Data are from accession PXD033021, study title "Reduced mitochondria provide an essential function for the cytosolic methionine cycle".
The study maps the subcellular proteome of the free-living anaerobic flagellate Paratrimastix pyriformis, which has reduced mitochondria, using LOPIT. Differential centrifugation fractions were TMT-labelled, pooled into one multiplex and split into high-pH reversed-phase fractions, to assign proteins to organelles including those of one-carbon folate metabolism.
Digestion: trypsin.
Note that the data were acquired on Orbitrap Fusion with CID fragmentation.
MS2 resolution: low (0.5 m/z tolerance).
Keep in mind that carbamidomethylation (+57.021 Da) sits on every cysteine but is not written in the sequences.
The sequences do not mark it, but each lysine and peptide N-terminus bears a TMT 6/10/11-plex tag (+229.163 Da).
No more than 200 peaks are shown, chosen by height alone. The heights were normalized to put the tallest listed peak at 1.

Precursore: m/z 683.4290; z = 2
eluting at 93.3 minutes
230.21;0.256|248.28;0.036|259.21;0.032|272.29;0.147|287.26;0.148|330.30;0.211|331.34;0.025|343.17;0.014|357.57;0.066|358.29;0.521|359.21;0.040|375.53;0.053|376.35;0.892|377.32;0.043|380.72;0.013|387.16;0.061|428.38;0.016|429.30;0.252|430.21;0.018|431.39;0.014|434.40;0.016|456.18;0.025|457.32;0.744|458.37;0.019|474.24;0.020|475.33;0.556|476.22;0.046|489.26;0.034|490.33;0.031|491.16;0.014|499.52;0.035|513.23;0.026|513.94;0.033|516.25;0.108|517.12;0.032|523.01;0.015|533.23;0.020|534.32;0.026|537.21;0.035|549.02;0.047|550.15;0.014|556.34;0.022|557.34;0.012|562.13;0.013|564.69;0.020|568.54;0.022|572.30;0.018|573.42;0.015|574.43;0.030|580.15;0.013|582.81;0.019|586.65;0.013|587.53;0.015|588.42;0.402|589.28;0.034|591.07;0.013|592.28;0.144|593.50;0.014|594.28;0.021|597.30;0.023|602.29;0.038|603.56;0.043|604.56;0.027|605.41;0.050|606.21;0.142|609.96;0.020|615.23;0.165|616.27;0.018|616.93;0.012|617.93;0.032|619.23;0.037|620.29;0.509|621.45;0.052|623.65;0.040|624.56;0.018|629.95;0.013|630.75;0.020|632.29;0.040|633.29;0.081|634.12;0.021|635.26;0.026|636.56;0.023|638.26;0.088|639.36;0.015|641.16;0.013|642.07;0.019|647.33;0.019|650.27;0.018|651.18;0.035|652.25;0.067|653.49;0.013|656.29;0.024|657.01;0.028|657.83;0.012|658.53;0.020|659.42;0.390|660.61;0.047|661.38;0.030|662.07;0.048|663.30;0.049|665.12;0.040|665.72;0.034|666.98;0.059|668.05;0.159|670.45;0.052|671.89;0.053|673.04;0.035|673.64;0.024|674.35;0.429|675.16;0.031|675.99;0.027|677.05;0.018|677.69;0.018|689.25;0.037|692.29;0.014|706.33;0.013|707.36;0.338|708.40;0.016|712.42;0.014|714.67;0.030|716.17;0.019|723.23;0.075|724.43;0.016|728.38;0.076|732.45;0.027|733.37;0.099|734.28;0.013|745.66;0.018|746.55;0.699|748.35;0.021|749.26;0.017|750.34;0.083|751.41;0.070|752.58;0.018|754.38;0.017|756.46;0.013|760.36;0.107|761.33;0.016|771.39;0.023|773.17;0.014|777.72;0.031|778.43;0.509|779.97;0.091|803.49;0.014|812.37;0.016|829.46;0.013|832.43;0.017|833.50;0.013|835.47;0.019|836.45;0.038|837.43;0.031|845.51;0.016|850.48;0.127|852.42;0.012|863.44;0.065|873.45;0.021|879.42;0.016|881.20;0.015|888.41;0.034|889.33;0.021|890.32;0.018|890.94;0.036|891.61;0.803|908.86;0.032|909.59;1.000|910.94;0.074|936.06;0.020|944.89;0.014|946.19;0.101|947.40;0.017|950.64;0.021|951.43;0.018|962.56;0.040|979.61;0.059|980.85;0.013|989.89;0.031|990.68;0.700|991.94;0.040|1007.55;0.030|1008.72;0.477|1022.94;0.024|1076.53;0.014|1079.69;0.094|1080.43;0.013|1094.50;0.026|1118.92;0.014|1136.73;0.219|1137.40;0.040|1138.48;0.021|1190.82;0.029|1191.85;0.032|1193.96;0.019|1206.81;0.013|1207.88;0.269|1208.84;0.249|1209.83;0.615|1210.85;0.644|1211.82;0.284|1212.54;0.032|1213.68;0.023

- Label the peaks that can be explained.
    376.35 y1
  475.33 y2
  588.42 y3
  659.42 y4
  746.55 y5
  909.59 y6
  1008.72 y7
  1079.69 y8
  287.26 b1
  358.29 b2
  457.32 b3
  620.29 b4
  707.36 b5
  778.43 b6
  891.61 b7
  990.68 b8
  760.36 b6-H2O
  259.21 a1
  330.30 a2
  429.30 a3
  674.35 precursor-H2O++
  377.32 y1 iso1
  476.22 y2 iso1
  589.28 y3 iso1
  621.45 b4 iso1
  660.61 y4 iso1
  708.40 b5 iso1
  761.33 b6-H2O iso1

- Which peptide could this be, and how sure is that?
  GAVYSALVK
Assignment confidence: confident